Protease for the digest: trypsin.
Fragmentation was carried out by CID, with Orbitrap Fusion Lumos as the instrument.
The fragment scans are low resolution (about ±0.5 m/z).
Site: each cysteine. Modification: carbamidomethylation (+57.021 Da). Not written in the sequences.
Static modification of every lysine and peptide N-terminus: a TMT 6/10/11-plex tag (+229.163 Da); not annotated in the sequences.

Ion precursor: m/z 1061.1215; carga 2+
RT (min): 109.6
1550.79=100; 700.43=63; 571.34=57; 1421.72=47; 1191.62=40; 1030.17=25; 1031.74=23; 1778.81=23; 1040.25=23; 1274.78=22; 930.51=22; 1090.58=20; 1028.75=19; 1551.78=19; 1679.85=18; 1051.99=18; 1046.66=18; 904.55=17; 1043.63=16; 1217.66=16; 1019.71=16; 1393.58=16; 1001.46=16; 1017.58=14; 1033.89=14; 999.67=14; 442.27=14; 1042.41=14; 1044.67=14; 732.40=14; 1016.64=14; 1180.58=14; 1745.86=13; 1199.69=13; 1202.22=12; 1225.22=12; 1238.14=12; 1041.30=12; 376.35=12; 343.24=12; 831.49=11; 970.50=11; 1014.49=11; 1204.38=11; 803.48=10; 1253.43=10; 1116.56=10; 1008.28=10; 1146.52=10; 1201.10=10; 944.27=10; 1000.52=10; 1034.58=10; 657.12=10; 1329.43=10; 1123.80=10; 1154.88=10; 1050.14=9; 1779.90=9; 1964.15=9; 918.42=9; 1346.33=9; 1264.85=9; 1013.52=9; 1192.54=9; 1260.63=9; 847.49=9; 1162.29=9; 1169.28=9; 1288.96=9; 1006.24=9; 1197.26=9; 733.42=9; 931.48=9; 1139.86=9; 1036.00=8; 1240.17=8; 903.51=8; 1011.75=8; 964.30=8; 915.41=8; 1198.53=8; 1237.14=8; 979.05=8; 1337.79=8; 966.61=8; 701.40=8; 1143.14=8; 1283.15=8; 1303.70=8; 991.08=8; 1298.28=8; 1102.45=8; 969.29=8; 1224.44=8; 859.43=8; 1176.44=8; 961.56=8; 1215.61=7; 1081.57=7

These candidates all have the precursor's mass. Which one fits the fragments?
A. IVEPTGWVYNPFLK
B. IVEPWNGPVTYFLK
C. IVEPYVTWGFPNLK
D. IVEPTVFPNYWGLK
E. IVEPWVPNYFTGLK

IVEPYVTWGFPNLK, listed as C.

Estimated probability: 0.99
Identified fragments: 343.24 = b1, 376.35 = y1, 442.27 = b2, 571.34 = b3, 700.43 = y4, 701.40 = y4+i, 803.48 = a5, 831.49 = b5, 847.49 = y5, 904.55 = y6, 930.51 = b6, 931.48 = b6+i, 1013.52 = b7-H2O, 1051.99 = precursor-H2O²⁺, 1090.58 = y7, 1191.62 = y8, 1192.54 = y8+i, 1199.69 = b8-H2O, 1217.66 = b8, 1274.78 = b9, 1421.72 = b10, 1550.79 = y11, 1551.78 = y11+i, 1679.85 = y12, 1745.86 = b13, 1778.81 = y13, 1779.90 = y13+i